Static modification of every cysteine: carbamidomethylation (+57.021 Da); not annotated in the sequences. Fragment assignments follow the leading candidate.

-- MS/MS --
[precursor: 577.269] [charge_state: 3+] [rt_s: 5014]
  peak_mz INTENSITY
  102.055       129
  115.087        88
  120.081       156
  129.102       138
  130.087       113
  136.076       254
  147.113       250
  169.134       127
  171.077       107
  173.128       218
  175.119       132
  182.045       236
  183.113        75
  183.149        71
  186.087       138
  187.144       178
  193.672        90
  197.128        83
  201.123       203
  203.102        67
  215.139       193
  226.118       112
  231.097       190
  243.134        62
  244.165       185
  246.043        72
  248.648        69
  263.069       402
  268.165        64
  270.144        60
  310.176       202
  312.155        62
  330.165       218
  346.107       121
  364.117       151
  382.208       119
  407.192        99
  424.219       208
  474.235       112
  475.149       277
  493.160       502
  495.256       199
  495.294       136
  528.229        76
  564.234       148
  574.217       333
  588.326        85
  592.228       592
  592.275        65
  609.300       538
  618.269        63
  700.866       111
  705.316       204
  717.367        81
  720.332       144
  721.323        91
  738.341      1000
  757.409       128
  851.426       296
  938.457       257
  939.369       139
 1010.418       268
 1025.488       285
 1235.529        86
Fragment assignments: 147.113 -> y1 | 310.176 -> y2 | 424.219 -> y3 | 495.256 -> y4 | 609.300 -> y5 | 738.341 -> y6 | 851.426 -> y7 | 938.457 -> y8 | 1025.488 -> y9 | 263.069 -> b2 | 364.117 -> b3 | 493.160 -> b4 | 592.228 -> b5 | 705.316 -> b6 | 129.102 -> y1-H2O | 130.087 -> y1-NH3 | 407.192 -> y3-NH3 | 592.275 -> y5-NH3 | 720.332 -> y6-H2O | 346.107 -> b3-H2O | 475.149 -> b4-H2O | 528.229 -> b5-CH4SO | 574.217 -> b5-H2O | 564.234 -> a5 | 173.128 -> internal IS-CO | 183.113 -> internal IS-H2O | 186.087 -> internal NA | 201.123 -> internal IS | 203.102 -> internal TE-CO | 215.139 -> internal LE-CO | 231.097 -> internal TE | 243.134 -> internal LE | 312.155 -> internal TEV-H2O | 330.165 -> internal TEV | 102.055 -> immonium E | 136.076 -> immonium Y
Call: DM[+15.9949]TEVISSLENANYK (very high, 99%)
Formula: C72H116N18O29S | Calculated monoisotopic mass: 1728.7876 Da | Bond coverage: 13 of 14 | Taxon: Homo sapiens | Measured neutral mass: 1728.785 Da | Order not fixed by the main ion series: D1-M2

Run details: Derived from Homo sapiens. The sample: extract: depleted plasma, basic reversed-phase peptide fraction; fraction: 1. Peptides were generated by digestion with trypsin. Fragment ions were generated by HCD.